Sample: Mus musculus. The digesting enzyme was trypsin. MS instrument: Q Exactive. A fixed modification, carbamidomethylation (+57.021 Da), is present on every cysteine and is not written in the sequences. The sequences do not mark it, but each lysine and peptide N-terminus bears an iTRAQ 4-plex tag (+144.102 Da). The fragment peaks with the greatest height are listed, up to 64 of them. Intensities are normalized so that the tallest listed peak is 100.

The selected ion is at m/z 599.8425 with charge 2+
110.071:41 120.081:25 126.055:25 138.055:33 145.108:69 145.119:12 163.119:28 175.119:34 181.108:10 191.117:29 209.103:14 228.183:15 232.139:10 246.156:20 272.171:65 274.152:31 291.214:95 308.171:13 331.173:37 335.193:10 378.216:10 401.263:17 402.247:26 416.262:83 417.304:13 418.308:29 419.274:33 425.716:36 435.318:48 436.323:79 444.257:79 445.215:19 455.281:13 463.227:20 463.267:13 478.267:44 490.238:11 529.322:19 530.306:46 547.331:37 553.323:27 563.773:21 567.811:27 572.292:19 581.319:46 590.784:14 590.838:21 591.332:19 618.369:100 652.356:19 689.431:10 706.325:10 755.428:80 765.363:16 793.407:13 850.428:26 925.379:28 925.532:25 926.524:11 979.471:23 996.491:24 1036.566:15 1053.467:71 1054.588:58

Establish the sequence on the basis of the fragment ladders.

Given a precursor m/z of 599.8425 and a charge of 2+, the neutral mass equals 1197.670 Da.

y series, read from the C-terminus, beginning at water plus a proton (19.018):
y1 291.214: +272.196 = K(+144.10)
y2 419.274: +128.060 = Q
y3 547.331: +128.057 = Q
y4 618.369: +71.038 = A
y5 755.428: +137.059 = H
y7 925.532: +170.104 = a gap (could be A + V, or G + L/I, in either order)
Subtract the last y ion from the whole peptide (MH+): 273.15 = E with the terminal +144.10

b-ion series, N-terminus onward, starting at 1.007 (a proton):
b1 274.152: +273.145 = E with the terminal +144.10
b2 331.173: +57.021 = G
b3 444.257: +113.084 = L/I
b4 581.319: +137.062 = H
b5 652.356: +71.037 = A
Subtract the last b ion from the whole peptide (MH+, less water): 528.31 = a stretch that the mass alone does not identify

Match: EGIHAQQK, calculated mass 1197.671 Da. The mass differences alone cannot distinguish L from I.

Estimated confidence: firm
Matched peaks:
  110.071 imm H
  145.108 whole tag
  181.108 int(HA-CO)
  209.103 int(HA)
  246.156 a1
  274.152 b1
  291.214 y1
  308.171 int(GIH)
  331.173 b2
  378.216 y5++
  401.263 y2-H2O
  402.247 y2-NH3
  416.262 a3
  419.274 y2
  444.257 b3
  463.267 y7++
  529.322 y3-H2O
  530.306 y3-NH3
  547.331 y3
  553.323 a4
  581.319 b4
  590.838 parent-H2O++
  591.332 parent-NH3++
  618.369 y4
  652.356 b5
  755.428 y5
  925.532 y7